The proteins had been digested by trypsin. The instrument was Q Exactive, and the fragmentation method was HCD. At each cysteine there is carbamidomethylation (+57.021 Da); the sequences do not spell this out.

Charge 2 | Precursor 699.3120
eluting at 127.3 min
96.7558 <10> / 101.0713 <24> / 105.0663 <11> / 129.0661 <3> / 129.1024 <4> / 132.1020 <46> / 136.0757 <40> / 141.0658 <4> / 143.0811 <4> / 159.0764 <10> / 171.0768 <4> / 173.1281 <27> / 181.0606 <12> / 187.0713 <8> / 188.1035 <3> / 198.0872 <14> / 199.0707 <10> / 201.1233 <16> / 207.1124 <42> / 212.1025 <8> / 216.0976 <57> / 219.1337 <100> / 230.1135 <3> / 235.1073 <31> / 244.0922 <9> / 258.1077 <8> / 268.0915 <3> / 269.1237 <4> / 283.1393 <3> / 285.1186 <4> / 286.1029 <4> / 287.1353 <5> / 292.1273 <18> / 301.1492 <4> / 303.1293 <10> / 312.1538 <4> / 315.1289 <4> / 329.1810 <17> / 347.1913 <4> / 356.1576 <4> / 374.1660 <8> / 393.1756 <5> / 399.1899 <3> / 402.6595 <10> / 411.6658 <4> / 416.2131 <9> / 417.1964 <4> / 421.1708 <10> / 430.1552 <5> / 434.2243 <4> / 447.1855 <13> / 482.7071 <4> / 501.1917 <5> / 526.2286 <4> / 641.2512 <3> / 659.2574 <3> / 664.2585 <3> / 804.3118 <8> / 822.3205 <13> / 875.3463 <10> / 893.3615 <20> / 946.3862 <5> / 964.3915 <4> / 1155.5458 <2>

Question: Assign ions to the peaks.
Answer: 132.10 [y1]; 219.13 [y2]; 347.19 [y3]; 434.22 [y4]; 235.11 [b2]; 292.13 [b3]; 421.17 [b4]; 664.26 [b7]; 822.32 [b9]; 893.36 [b10]; 964.39 [b11]; 201.12 [y2-H2O]; 329.18 [y3-H2O]; 416.21 [y4-H2O]; 417.20 [y4-NH3]; 804.31 [b9-H2O]; 875.35 [b10-H2O]; 946.39 [b11-H2O]; 207.11 [a2]; 393.18 [a4]; 129.07 [int. AG]; 141.07 [int. SA-H2O]; 143.08 [int. AA]; 159.08 [int. SA]; 187.07 [int. GE]; 188.10 [int. SQ-CO]; 198.09 [int. SQ-H2O]; 212.10 [int. SAA-H2O]; 216.10 [int. SQ]; 230.11 [int. SAA]; 244.09 [int. GEG]; 258.11 [int. AGE]; 269.12 [int. ASQ-H2O]; 285.12 [int. SQS-H2O]; 287.14 [int. ASQ]; 301.15 [int. SAAA]; 303.13 [int. SQS]; 315.13 [int. AGEG]; 374.17 [int. ASQS]; 101.07 [imm Q]; 136.08 [imm Y]

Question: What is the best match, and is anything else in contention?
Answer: YAGEGADSAAASQSL, 99%

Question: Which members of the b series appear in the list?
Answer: b2, b3, b4, b7, b9, b10 and b11.